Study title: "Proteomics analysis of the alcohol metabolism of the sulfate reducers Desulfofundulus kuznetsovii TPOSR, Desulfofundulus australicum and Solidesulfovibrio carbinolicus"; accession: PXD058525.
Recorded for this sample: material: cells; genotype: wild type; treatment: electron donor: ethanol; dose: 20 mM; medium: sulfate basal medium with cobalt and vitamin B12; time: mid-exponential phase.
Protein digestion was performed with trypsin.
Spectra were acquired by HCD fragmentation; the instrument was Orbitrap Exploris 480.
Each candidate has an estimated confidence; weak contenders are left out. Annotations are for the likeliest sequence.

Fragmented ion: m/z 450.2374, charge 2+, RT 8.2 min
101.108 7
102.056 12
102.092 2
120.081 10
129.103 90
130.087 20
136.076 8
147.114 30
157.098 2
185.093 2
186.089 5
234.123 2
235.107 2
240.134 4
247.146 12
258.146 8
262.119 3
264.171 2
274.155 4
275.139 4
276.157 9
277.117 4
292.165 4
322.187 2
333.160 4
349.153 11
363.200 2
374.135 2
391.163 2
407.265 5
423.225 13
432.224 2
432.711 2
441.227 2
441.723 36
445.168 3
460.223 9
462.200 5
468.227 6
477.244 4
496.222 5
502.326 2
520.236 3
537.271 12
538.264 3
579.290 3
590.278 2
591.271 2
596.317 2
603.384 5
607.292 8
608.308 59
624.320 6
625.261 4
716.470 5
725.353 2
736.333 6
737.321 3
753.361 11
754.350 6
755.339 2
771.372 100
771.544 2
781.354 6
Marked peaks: 147.11 -> y1; 276.16 -> y2; 423.23 -> y3; 537.27 -> y4; 608.31 -> y5; 771.37 -> y6; 292.17 -> b2; 363.20 -> b3; 477.24 -> b4; 624.32 -> b5; 753.36 -> b6; 129.10 -> y1-H2O; 130.09 -> y1-NH3; 258.15 -> y2-H2O; 520.24 -> y4-NH3; 754.35 -> y6-NH3; 274.16 -> b2-H2O; 275.14 -> b2-NH3; 460.22 -> b4-NH3; 607.29 -> b5-NH3; 736.33 -> b6-NH3; 101.11 -> a1; 264.17 -> a2; 441.23 -> parent-H2O^2+; 441.72 -> parent-NH3^2+; 186.09 -> AN internal; 234.12 -> NF-CO internal; 235.11 -> YA internal; 262.12 -> NF internal; 277.12 -> FE internal; 333.16 -> ANF internal; 349.15 -> YAN internal; 391.16 -> NFE internal; 462.20 -> ANFE internal; 496.22 -> YANF internal; 102.06 -> imm E; 120.08 -> imm F; 136.08 -> imm Y
Proposed sequence: KYANFEK (confident)
PTMs: none | Molecular formula: C42H62N10O12 | Precursor error: +6.0 ppm | Backbone bonds with an ion: 6 of 6 | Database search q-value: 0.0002 | Neutral mass: 898.460 Da